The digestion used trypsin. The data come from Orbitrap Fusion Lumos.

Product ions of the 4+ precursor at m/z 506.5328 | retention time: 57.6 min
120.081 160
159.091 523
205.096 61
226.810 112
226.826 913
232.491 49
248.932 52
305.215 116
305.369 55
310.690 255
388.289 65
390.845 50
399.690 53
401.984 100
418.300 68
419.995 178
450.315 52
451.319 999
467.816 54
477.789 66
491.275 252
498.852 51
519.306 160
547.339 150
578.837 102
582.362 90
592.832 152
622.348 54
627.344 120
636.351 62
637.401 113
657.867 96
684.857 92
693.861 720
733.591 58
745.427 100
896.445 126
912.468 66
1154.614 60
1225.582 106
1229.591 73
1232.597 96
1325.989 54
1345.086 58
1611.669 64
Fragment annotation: y1+ (451.319), y2+ (637.401), b2+ (491.275), b6++ (477.789), b8++ (592.832), b9++ (636.351), b10++ (693.861), y2-NH3++ (310.690), b7-H2O++ (519.306), b9-H2O++ (627.344), b10-H2O++ (684.857), imm. W (159.091), intact tag (305.215)
Top candidate: (+304.21)-GEPRPLTESDWK(+304.21)
Assignment confidence: 99%
Modifications: a TMTpro tag on the N-terminus and a TMTpro tag on K12
Chemical formula: C78[13C]14H145N19[15N]4O27
Theoretical neutral mass: 2022.1031 Da
Precursor mass error: -0.5 ppm
Bond coverage: 6 of 11
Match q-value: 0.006
Measured neutral mass: 2022.102 Da
Residues whose order the peaks leave open: G1-E2, P3-L6, T7-E8